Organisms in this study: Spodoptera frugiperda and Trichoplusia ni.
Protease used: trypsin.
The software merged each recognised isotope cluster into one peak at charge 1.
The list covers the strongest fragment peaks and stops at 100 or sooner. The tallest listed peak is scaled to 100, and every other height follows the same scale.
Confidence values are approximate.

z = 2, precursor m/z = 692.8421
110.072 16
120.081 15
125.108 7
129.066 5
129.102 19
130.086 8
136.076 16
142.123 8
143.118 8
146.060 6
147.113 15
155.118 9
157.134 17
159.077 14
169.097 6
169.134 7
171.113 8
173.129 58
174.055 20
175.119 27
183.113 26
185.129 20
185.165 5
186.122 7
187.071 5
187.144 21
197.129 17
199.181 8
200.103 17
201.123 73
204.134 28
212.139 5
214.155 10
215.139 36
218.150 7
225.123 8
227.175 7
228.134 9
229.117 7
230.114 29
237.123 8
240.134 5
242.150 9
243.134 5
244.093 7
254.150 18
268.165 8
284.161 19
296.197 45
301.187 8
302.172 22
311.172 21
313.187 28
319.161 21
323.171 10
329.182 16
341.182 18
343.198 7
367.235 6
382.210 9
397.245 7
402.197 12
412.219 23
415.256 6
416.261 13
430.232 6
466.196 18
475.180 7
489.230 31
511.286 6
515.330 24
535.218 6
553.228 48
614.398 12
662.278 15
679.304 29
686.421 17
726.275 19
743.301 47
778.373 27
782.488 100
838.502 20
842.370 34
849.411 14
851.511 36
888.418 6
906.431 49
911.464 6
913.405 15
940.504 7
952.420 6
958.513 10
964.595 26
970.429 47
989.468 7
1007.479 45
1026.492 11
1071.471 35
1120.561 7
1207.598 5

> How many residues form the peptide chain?
It contains 13 residues.

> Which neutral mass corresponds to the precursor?
A neutral mass of 1383.670 Da follows from (m/z − 1.00728) × 2.

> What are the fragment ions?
[(129.10, "y1-H2O"), (130.09, "y1-NH3"), (147.11, "y1"), (173.13, "a2"), (183.11, "b2-H2O"), (186.12, "y2-H2O"), (201.12, "b2"), (204.13, "y2"), (228.13, "int GAV"), (230.11, "int TGA"), (284.16, "int SLT-H2O"), (296.20, "b3-H2O"), (302.17, "int SLT"), (319.16, "y3"), (329.18, "int TGAV"), (343.20, "int LTGA"), (397.25, "b4-H2O"), (402.20, "y4-CH4SO"), (415.26, "b4"), (466.20, "y4"), (489.23, "y5-CH4SO"), (535.22, "y5-H2O"), (553.23, "y5"), (679.30, "y6-CH4SO"), (726.28, "y6-NH3"), (743.30, "y6"), (778.37, "y7-CH4SO"), (842.37, "y7"), (849.41, "y8-CH4SO"), (906.43, "y9-CH4SO"), (913.41, "y8"), (952.42, "y9-H2O"), (970.43, "y9"), (1007.48, "y10-CH4SO"), (1071.47, "y10"), (1120.56, "y11-CH4SO"), (1207.60, "y12-CH4SO")]

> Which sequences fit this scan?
{"LSLTGAVW(kyn)SM(ox)DGK": 0.90}

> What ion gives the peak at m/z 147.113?
The peak at m/z 147.113 is the ion y1, which here means the last residue (K), charge 1+.